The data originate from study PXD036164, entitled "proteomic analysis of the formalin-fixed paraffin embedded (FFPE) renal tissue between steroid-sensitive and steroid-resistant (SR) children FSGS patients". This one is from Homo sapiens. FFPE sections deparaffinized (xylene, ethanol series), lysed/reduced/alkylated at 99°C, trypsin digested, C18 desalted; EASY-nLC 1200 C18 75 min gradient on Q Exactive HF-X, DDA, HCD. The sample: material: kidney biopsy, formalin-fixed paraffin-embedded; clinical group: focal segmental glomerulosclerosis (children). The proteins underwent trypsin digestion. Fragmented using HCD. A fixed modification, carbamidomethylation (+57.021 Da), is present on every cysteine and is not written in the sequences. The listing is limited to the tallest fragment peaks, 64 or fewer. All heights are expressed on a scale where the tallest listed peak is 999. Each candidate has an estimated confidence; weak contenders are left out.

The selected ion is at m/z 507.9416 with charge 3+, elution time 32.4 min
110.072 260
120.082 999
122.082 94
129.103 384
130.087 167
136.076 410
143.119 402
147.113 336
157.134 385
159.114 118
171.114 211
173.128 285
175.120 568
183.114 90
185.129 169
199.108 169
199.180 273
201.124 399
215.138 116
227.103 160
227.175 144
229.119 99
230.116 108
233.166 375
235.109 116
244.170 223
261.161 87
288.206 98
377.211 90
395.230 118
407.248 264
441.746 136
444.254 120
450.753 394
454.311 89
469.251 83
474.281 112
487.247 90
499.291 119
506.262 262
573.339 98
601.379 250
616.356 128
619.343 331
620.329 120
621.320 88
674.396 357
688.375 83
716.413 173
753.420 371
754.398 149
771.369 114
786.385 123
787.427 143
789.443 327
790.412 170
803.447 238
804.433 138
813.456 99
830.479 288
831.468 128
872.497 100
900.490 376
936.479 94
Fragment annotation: 143.119: a2, 171.114: b2, 175.120: y1, 377.211: y3, 395.230: y7(2+), 487.247: b6, 506.262: y4, 619.343: y5, 789.443: y7, 936.479: y8
Top hit: VAASSAVM(ox)GLIETTR
Chance of being right: 99%
Modified residues: oxidation on M8 | Molecular formula: C63H112N18O23S | Theoretical neutral mass: 1520.7868 Da | Intensity explained: 18% | Bonds covered: 8 of 14 | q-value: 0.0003 | From protein: Enoyl-CoA hydratase domain-containing protein 2, mitochondrial (ECHDC2, Q86YB7) | Location: 151-165 | Residues whose order the peaks leave open: V1-A2, A3-A6, G9-L10